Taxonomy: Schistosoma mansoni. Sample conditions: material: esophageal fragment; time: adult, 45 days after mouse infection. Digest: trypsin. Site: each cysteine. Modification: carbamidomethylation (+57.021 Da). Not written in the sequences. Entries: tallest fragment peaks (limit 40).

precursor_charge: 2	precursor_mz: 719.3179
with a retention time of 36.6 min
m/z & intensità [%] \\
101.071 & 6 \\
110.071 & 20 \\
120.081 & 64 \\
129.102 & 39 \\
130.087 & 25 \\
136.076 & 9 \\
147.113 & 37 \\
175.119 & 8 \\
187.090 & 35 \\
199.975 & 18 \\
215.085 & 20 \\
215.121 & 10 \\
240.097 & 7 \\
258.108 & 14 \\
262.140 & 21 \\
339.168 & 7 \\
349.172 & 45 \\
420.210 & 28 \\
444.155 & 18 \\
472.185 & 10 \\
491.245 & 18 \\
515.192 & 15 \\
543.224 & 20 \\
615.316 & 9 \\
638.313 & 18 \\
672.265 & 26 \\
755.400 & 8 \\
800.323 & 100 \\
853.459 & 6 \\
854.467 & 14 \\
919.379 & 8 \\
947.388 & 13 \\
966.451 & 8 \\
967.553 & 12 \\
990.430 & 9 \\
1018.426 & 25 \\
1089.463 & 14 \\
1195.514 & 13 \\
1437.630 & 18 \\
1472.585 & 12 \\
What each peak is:
147.113 y1 +K
262.140 y2 +D
349.172 y3 +S
420.210 y4 +A
491.245 y5 +A
638.313 y6 +F
966.451 y9 +AEQ
472.185 b4
543.224 b5 +A
672.265 b6 +E
800.323 b7 +Q
947.388 b8 +F
1018.426 b9 +A
1089.463 b10 +A
129.102 y1-H2O
130.087 y1-NH3
990.430 a9
1437.630 prec
240.097 int EQ-H2O
258.108 int EQ
101.071 imm Q
120.081 imm F
Suggested sequence: M(ox)IND(-h2o)AEQFAASDK
Estimated confidence: 0.50
Alternative assignments: anything else 0.50
Measured neutral mass: 1436.621 Da